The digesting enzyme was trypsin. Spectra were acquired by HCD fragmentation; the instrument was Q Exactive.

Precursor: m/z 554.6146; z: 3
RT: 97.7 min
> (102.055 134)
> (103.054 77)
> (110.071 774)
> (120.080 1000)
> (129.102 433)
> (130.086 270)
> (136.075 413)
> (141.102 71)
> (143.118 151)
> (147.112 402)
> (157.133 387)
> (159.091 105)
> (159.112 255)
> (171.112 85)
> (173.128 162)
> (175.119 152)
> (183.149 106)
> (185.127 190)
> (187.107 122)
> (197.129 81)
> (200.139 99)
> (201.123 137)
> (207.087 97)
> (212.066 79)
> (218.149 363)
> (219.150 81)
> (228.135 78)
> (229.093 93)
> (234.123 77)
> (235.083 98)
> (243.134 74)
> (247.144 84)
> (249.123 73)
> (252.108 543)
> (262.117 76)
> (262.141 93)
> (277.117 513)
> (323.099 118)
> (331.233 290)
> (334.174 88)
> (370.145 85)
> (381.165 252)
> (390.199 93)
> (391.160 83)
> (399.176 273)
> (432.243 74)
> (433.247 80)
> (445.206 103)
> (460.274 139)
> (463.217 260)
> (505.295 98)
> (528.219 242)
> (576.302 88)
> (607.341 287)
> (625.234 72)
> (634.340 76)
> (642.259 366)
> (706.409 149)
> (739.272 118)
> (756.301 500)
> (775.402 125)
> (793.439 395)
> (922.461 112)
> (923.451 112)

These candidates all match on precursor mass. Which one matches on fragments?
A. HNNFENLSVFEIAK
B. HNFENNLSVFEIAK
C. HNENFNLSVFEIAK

Candidate B, HNFENNLSVFEIAK.

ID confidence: secure, 99%
Fragment matches: Imm-F at 120.08, Imm-H at 110.07, b2 at 252.11, internal FE at 277.12, b6 at 756.30, y1-H2O at 129.10, y1 at 147.11, y7 at 793.44, internal IA-CO at 157.13, b5 at 642.26, y2 at 218.15, y3 at 331.23, y5 at 607.34, b3 at 399.18, y1-NH3 at 130.09, internal SVFE at 463.22, internal SV-CO at 159.11, b3-H2O at 381.17, b4 at 528.22, internal IA at 185.13, y6 at 706.41, y4 at 460.27, y2-NH3 at 201.12, Imm-E at 102.06, internal SV at 187.11, b6-NH3 at 739.27, y2-H2O at 200.14, b2-NH3 at 235.08, internal FEI at 390.20, internal NN at 229.09, internal SVF at 334.17, b6-NH3^2 at 370.15, internal VF at 247.14, internal NFE at 391.16, internal VF-CO at 219.15, internal NL at 228.14, internal NF-CO at 234.12, internal NF at 262.12, internal EI at 243.13, internal FE-CO at 249.12, b5-NH3 at 625.23